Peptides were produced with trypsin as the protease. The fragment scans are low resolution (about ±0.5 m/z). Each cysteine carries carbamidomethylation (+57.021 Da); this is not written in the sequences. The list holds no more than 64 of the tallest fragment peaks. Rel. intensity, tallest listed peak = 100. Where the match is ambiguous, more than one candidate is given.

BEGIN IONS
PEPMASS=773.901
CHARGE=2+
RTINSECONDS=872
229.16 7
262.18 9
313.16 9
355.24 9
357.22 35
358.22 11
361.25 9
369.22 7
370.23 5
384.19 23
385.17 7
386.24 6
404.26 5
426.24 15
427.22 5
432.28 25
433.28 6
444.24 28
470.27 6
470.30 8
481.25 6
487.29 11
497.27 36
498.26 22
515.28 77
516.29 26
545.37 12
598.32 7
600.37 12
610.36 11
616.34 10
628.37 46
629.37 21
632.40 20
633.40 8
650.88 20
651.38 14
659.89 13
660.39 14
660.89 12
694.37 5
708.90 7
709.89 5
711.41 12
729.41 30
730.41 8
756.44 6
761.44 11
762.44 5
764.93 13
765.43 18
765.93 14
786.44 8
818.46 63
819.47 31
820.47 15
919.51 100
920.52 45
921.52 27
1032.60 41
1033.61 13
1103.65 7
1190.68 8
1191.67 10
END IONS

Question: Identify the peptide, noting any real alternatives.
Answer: IDQSAITGESLAVDK (prob. 99%)

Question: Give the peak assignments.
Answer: 229.16 b2; 262.18 y2; 357.22 b3; 358.22 b3+i; 361.25 y3; 426.24 b4-H2O; 432.28 y4; 433.28 y4+i; 444.24 b4; 487.29 a5; 497.27 b5-H2O; 515.28 b5; 516.29 b5+i; 545.37 y5; 600.37 a6; 610.36 b6-H2O; 628.37 b6; 629.37 b6+i; 632.40 y6; 633.40 y6+i; 659.89 y13^2; 711.41 b7-H2O; 729.41 b7; 730.41 b7+i; 761.44 y7; 762.44 y7+i; 764.93 precursor-H2O^2; 786.44 b8; 818.46 y8; 819.47 y8+i; 919.51 y9; 920.52 y9+i; 1032.60 y10; 1033.61 y10+i; 1103.65 y11; 1190.68 y12

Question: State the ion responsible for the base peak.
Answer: For m/z 919.51, the assignment is y9: the last 9 residues (TGESLAVDK), charge 1+.